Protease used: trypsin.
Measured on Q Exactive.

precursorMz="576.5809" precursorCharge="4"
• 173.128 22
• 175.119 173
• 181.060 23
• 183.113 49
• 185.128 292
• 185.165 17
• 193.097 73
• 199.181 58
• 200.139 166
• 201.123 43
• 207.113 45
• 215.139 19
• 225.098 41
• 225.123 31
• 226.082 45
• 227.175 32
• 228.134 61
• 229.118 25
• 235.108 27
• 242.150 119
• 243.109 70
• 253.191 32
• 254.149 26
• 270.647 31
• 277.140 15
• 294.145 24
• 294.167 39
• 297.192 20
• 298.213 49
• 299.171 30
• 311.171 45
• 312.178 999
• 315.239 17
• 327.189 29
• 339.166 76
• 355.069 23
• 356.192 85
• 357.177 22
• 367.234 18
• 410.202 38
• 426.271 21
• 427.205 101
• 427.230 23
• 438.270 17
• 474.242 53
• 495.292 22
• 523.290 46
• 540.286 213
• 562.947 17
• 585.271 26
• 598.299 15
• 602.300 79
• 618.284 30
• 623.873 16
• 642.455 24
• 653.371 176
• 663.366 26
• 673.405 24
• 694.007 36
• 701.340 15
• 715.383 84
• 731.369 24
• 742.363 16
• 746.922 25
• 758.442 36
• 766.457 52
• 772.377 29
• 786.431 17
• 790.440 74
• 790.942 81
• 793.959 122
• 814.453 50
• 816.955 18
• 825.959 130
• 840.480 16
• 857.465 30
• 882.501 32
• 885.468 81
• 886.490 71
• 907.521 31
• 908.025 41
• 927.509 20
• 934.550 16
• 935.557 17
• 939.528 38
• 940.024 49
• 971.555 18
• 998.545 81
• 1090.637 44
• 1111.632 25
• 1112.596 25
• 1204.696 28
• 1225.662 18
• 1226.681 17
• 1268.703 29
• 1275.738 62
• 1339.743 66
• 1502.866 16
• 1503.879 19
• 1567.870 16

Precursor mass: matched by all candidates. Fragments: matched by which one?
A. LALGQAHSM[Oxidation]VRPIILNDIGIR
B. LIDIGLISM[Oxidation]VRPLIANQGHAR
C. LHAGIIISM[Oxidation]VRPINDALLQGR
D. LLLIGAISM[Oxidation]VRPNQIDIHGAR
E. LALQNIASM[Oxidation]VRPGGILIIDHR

E, i.e. LALQNIASM[Oxidation]VRPGGILIIDHR. Matched fragment ions of the b and y series: 3 for A, 3 for B, 3 for C, 2 for D and 17 for E.

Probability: 0.99
Fragment annotation: 175.119 = y1; 185.128 = b2; 199.181 = internal-IL-CO; 200.139 = internal-NI-CO; 201.123 = internal-ID-CO; 227.175 = internal-IL; 228.134 = internal-NI; 229.118 = internal-ID; 242.150 = internal-LQ; 243.109 = internal-QN; 270.647 = y4^2+; 294.167 = y2-H2O; 298.213 = b3; 299.171 = internal-NIA; 312.178 = y2; 327.189 = y5^2+; 356.192 = internal-LQN; 426.271 = b4; 427.205 = y3; 427.230 = internal-ALQN; 438.270 = internal-PGGIL; 523.290 = b5-NH3; 540.286 = y4; 623.873 = y11^2+; 653.371 = y5; 673.405 = y12^2+; 746.922 = y13^2+; 758.442 = y14-CH4SO^2+; 766.457 = y6; 790.440 = y14^2+; 790.942 = y14^2+ 13C; 907.521 = y17-CH4SO^2+; 908.025 = y17-CH4SO^2+ 13C; 939.528 = y17^2+; 940.024 = y17^2+ 13C; 1090.637 = y10